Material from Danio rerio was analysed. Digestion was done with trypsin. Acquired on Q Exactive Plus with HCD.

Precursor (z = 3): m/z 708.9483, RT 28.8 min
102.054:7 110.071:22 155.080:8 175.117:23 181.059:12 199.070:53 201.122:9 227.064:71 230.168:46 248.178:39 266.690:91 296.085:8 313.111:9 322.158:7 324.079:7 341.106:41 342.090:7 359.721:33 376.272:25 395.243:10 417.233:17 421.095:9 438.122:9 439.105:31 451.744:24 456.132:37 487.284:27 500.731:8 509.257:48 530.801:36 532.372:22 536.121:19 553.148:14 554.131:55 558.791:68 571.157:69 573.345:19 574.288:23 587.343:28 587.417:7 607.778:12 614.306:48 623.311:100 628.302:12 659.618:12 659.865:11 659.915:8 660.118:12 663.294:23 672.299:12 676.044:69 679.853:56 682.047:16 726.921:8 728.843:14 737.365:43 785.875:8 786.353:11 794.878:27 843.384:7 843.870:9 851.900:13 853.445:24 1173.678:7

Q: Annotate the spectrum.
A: immonium E (102.05); y1 (175.12); b2-H3PO4 (227.06); cleaved tag (230.17); y2++ (266.69); b3-H3PO4 (341.11); y4++ (359.72); y5++ (417.23); y6-H3PO4++ (451.74); b4-H3PO4 (456.13); y6++ (500.73); y7-H3PO4++ (509.26); y2 (532.37); y8-H3PO4++ (558.79); b5-H3PO4 (571.16); y8++ (607.78); y9-H3PO4++ (623.31); y9-H2O++ (663.29); y9++ (672.30); y10-H3PO4++ (679.85); y10++ (728.84); y11-H3PO4++ (737.37); y11++ (786.35); y12-H3PO4++ (794.88); y12++ (843.87); y13-H3PO4++ (851.90)

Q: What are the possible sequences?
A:
#1 (ac)-S(ph)DNDDIEVDS(ph)DADK(tmt)R [99%]

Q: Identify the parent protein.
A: Isoform Short of Protein max (max, P52161-2), residues 2 to 16.

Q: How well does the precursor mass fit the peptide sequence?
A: From the calculated m/z, 708.9452, an error of +4.4 ppm follows.

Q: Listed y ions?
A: y1, y2, y4, y5, y6, y8, y9, y10, y11 and y12.